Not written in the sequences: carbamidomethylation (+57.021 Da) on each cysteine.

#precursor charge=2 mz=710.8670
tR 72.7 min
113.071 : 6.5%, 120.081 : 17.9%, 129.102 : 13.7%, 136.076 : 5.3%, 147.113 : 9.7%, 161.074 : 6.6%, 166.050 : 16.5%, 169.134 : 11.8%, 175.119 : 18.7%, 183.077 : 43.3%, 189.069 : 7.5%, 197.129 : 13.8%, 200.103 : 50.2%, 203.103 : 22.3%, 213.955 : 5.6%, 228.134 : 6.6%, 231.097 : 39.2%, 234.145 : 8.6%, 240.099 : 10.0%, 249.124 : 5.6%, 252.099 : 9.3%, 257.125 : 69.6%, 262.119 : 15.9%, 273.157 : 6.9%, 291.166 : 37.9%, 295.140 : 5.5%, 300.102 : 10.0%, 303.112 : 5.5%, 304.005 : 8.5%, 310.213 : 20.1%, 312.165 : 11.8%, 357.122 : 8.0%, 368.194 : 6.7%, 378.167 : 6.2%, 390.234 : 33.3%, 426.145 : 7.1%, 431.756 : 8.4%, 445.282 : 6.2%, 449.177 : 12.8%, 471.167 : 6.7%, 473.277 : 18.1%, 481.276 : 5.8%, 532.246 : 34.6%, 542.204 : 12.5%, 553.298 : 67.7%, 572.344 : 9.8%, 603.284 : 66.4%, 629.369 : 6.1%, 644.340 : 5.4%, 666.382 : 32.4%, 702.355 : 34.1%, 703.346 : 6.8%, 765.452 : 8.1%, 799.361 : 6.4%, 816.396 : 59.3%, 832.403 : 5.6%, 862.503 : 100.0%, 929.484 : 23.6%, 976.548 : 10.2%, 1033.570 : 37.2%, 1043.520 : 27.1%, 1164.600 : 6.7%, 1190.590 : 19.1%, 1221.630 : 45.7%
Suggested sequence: AQGMGNPVIYVGSK
Certainty: confident
Molecular formula: C62H101N17O19S
Intensity explained: 60%
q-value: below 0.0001
Taxon: Helicobacter cinaedi
Residues whose order the peaks leave open: A1-Q2
Peaks accounted for: 147.113 = y1, 234.145 = y2, 291.166 = y3, 390.234 = y4, 553.298 = y5, 666.382 = y6, 765.452 = y7, 862.503 = y8, 431.756 = y8++, 976.548 = y9, 1033.570 = y10, 1164.600 = y11, 1221.630 = y12, 200.103 = b2, 257.125 = b3, 129.102 = y1-H2O, 273.157 = y3-H2O, 183.077 = b2-NH3, 240.099 = b3-NH3, 542.204 = b6-NH3, 702.355 = precursor-NH3++, 161.074 = int GM-CO, 169.134 = int PV-CO, 189.069 = int GM, 197.129 = int PV, 303.112 = int MGN, 310.213 = int PVI, 368.194 = int GNPV, 473.277 = int PVIY, 572.344 = int PVIYV, 629.369 = int PVIYVG, 136.076 = immonium Y

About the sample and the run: The biological material was derived from Helicobacter cinaedi CCUG 18818 = ATCC BAA-847. Recorded for this sample: strain: ATCC BAA-847. The peptides come from proteins digested with trypsin. Instrument: Q Exactive HF.